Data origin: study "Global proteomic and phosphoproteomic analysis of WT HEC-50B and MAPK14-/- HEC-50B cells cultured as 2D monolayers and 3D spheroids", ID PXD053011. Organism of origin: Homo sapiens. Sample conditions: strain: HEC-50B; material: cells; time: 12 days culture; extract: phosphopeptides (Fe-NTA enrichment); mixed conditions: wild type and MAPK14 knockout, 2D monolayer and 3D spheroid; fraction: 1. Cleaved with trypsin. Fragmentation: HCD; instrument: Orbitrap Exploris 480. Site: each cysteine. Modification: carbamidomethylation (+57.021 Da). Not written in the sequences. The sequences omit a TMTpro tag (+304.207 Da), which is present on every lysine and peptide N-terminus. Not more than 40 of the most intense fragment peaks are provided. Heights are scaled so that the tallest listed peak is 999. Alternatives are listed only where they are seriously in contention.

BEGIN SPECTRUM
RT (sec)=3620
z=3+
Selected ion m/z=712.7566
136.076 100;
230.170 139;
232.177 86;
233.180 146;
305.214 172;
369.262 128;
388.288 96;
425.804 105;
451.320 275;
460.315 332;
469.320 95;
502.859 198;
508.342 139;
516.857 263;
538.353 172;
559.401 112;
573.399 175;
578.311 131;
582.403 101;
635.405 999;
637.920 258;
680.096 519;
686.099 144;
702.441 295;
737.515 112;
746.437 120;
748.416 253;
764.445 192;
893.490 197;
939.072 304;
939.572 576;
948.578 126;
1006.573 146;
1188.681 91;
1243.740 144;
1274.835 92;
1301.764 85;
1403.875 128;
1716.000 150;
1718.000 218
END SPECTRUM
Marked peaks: y1 (451.320) | y2 (538.353) | y3 (635.405) | y4 (764.445) | y5 (893.490) | y6 (1006.573) | b1 (737.515) | b1++ (369.262) | b2++ (425.804) | y4-H2O (746.437) | y8-H3PO4 (1188.681) | y9-H3PO4 (1301.764) | b3-H3PO4++ (460.315) | b4-H3PO4++ (516.857) | b5-H3PO4++ (573.399) | b6-H3PO4 (1274.835) | b6-H3PO4++ (637.920) | b7-H3PO4 (1403.875) | b7-H3PO4++ (702.441) | p-H3PO4+++ (680.096) | intact tag (305.214)
Peptide call: KIS[Phospho]ILEEPSK [secure, 99%]
Elemental formula: C75[13C]21H166N15[15N]6O29P
Monoisotopic mass: 2135.2425 Da
Precursor mass error: +2.6 ppm
Bonds covered: 8 of 9
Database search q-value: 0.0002
Protein: SPATS2-like protein (SPATS2L, Q9NUQ6)
Residues: 133-142
Neutral mass: 2135.248 Da